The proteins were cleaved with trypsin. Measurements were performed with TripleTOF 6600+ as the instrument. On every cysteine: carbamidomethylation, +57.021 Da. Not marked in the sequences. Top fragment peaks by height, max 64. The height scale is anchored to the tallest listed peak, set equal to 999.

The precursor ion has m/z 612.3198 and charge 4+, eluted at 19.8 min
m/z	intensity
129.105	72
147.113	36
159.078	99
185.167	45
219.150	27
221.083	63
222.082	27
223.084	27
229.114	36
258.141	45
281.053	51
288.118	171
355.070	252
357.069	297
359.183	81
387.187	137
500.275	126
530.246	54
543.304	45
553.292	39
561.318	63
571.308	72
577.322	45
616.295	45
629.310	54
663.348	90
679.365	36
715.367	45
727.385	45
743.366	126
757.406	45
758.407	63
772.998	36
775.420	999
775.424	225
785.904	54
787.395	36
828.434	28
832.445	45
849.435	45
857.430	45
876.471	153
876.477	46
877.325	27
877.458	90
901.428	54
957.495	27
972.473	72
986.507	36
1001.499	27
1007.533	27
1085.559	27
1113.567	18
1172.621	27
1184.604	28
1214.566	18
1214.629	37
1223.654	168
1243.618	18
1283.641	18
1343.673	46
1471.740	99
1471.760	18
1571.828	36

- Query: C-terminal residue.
  Lysine, symbol K.

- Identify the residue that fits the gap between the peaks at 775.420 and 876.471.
  The gap amounts to 101.051; the matching residue is threonine (T) at residue mass 101.048.

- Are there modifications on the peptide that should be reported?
  Modifications to report: none.

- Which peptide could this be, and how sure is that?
  TGEVLADGIEKTEQVTPTTETVK
Probability correct: 99%

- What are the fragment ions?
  [(147.113, "y1"), (159.078, "b2"), (288.118, "b3"), (387.187, "b4"), (500.275, "b5"), (530.246, "PTTET internal"), (543.304, "y10-H2O 2+"), (553.292, "b6-H2O"), (571.308, "b6"), (577.322, "y5"), (715.367, "a8"), (743.366, "b8"), (757.406, "y7-H2O"), (758.407, "y7-NH3"), (775.420, "y7"), (785.904, "b15 2+"), (787.395, "y14-NH3 2+"), (876.471, "y8"), (1113.567, "b11"), (1214.629, "b12"), (1343.673, "b13"), (1471.740, "b14")]

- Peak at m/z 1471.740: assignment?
  The peak at m/z 1471.740 is assigned to b14, which represents the first 14 residues (TGEVLADGIEKTEQ), charge 1+.

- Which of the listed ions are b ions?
  b2, b3, b4, b5, b6, b8, b11, b12, b13, b14 and b15.